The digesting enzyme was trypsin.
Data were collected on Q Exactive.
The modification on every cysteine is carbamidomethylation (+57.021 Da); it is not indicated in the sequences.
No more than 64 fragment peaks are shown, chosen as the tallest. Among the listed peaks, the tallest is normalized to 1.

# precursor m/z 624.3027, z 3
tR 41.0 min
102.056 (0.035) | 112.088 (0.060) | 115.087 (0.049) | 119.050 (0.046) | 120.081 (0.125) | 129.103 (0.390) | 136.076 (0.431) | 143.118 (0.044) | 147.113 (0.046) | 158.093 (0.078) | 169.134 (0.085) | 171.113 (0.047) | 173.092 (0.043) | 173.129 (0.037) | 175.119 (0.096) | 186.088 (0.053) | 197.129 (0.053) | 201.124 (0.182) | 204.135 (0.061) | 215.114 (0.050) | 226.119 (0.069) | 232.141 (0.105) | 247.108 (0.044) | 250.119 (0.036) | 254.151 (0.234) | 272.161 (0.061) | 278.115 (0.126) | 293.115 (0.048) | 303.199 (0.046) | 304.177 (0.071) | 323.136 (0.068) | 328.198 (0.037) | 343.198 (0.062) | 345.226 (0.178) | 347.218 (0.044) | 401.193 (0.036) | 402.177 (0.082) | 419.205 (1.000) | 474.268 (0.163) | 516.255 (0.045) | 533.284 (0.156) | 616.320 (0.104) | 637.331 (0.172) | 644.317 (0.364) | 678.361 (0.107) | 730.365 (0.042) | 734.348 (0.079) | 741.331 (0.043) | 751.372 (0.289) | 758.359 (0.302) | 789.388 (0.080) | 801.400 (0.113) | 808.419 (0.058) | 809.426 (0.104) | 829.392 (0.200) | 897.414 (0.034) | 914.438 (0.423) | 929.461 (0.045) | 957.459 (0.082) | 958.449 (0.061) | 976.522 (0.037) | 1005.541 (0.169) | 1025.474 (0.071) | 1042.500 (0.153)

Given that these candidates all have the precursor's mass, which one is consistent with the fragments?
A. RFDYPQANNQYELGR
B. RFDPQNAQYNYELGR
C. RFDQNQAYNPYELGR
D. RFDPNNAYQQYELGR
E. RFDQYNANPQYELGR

Option: B; peptide: RFDPQNAQYNYELGR. Matched b and y ions per candidate: 7 for A, 15 for B, 7 for C, 8 for D and 7 for E.

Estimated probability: 0.99
Fragment ions: 102.056: Imm-E, 112.088: Imm-R-NH3, 120.081: Imm-F, 136.076: Imm-Y, 143.118: internal LG-CO, 158.093: y1-NH3, 171.113: internal LG, 175.119: y1, 186.088: internal NA, 215.114: y2-NH3, 226.119: internal PQ, 232.141: y2, 250.119: b4-NH3²⁺, 278.115: internal YN, 293.115: internal YE, 304.177: b2, 328.198: y3-NH3, 345.226: y3, 401.193: b3-H2O, 402.177: b3-NH3, 419.205: b3, 474.268: y4, 516.255: b4, 616.320: a5, 637.331: y5, 644.317: b5, 730.365: a6, 734.348: y6-NH3, 741.331: b6-NH3, 751.372: y6, 758.359: b6, 801.400: a7, 829.392: b7, 897.414: y7-NH3, 914.438: y7, 929.461: a8, 957.459: b8, 1025.474: y8-NH3, 1042.500: y8
Further peaks fit a co-eluting peptide: ATVAVQGFGNVGK, charge 2, m/z 624.34; its peaks: 147.113: y1, 173.092: b2, 204.135: y2, 272.161: b3, 343.198: b4, 678.361: y7, 976.522: y10